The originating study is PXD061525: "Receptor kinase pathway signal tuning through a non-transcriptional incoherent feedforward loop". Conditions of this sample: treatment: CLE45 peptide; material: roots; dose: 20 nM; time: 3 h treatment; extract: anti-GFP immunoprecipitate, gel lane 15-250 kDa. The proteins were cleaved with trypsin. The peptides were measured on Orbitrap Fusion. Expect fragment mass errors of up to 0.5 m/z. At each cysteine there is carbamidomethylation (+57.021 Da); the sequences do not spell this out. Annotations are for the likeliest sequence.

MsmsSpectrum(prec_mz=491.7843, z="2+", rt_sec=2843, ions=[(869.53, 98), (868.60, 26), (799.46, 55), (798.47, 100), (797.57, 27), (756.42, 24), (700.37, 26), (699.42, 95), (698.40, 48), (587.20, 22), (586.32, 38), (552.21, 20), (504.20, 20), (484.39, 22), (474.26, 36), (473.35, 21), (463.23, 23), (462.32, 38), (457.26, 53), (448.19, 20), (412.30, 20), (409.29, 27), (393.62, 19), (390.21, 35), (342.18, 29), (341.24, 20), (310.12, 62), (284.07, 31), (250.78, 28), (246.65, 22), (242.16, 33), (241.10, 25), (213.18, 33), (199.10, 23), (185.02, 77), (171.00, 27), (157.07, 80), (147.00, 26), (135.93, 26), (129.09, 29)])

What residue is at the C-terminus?
Residue: lysine (K).

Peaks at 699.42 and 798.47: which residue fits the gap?
They sit 99.05 apart, and that matches valine (V) (residue mass 99.07).

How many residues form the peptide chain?
A total of 8 residues.

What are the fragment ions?
mz,ion
129.09,y1-H2O+
147.00,y1+
157.07,a2+
185.02,b2+
341.24,y5-H2O++
586.32,y4+
699.42,y5+
700.37,y5+ iso1
798.47,y6+
799.46,y6+ iso1
869.53,y7+

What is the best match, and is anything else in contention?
{"LAVIFYEK": 0.98}

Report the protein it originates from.
Putative F-box protein At4g38870 (At4g38870, Q9T0J4), residues 310 to 317 (not unique: other genes encoding it, 4).